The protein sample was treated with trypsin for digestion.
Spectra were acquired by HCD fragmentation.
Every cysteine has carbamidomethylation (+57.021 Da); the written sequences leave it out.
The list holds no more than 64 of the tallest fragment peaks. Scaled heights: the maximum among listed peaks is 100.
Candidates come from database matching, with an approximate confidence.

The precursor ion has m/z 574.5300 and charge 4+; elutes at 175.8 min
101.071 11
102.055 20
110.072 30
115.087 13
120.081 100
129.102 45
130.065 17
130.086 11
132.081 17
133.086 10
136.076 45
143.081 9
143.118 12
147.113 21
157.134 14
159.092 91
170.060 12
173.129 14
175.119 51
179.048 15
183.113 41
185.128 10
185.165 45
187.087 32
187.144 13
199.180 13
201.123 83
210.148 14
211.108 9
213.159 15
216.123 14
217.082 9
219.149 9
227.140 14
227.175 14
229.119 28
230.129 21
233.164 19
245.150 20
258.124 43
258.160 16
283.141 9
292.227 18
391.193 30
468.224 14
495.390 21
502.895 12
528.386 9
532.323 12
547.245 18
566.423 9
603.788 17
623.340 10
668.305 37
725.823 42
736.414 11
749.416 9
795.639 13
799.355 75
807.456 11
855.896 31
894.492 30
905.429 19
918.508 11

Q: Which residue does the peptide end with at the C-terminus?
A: R, that is, arginine.

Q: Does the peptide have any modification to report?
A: No reportable modification.

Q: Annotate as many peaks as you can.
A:
| m/z | ion |
|---|---|
| 120.08 | imm F |
| 159.09 | imm W |
| 201.12 | a2 |
| 799.36 | y12 2+ |
| 175.12 | y1 |
| 136.08 | imm Y |
| 185.17 | internal VI-CO |
| 258.12 | internal AW |
| 725.82 | y11 2+ |
| 668.31 | y10 2+ |
| 855.90 | y13 2+ |
| 391.19 | y3 |
| 110.07 | imm H |
| 229.12 | b2 |
| 230.13 | internal AW-CO |
| 102.06 | a1 |
| 905.43 | y14 2+ |
| 547.25 | y8 2+ |
| 603.79 | y9 2+ |
| 213.16 | internal VI |
| 468.22 | b4-H2O |
| 217.08 | internal SE |
| 211.11 | b2-H2O |

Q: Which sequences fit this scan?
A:
1. EVAWVIFDEIHYMRDSER - confident, 99%

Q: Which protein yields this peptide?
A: Exosome RNA helicase MTR4 (MTREX, P42285), residues 245 to 262.